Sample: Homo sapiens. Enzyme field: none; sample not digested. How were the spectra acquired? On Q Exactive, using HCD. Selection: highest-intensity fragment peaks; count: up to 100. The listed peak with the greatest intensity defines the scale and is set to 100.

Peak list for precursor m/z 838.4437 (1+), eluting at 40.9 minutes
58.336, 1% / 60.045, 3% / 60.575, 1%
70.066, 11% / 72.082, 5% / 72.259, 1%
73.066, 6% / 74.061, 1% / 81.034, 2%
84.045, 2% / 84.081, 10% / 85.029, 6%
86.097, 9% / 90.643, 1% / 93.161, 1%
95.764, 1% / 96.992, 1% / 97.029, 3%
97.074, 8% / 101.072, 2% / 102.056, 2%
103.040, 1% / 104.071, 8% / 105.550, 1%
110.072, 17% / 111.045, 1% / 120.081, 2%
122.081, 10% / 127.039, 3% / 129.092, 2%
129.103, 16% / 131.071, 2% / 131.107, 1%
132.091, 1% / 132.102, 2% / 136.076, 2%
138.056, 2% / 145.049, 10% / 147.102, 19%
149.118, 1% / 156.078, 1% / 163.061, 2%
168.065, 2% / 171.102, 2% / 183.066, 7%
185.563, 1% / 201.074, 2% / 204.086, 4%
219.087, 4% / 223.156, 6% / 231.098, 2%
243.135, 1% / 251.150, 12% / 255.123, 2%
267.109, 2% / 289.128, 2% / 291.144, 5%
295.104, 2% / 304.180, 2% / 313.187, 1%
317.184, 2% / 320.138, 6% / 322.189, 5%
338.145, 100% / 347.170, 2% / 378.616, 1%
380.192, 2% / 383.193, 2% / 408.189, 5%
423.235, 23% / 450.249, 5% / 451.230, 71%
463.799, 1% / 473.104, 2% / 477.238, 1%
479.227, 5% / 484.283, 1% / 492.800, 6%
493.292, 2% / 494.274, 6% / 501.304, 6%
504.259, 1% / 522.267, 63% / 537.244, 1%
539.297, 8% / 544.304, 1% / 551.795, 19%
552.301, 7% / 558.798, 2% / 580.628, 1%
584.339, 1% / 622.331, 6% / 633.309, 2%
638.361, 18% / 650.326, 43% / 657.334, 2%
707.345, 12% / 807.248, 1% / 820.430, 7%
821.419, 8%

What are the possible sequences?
{"AEHIAQGL": "99%"}

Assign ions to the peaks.
y1+ (132.10), y3+ (317.18), y5+ (501.30), y6+ (638.36), b3+ (338.15), b4+ (451.23), b5+ (522.27), b6+ (650.33), b7+ (707.35), b5-H2O+ (504.26), a4+ (423.24), a5+ (494.27), a6+ (622.33), precursor-H2O+ (820.43), precursor-NH3+ (821.42), internal HI-CO (223.16), internal HI (251.15), internal EH (267.11), internal IAQ (313.19), internal HIA (322.19), internal EHI (380.19), internal HIAQ (450.25), Imm-E-H2O (84.05), Imm-L/I (86.10), Imm-Q (101.07), Imm-E (102.06), Imm-H (110.07)

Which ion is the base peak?
mz=338.145; ion=b3+; description=the first 3 residues (AEH), charge 1+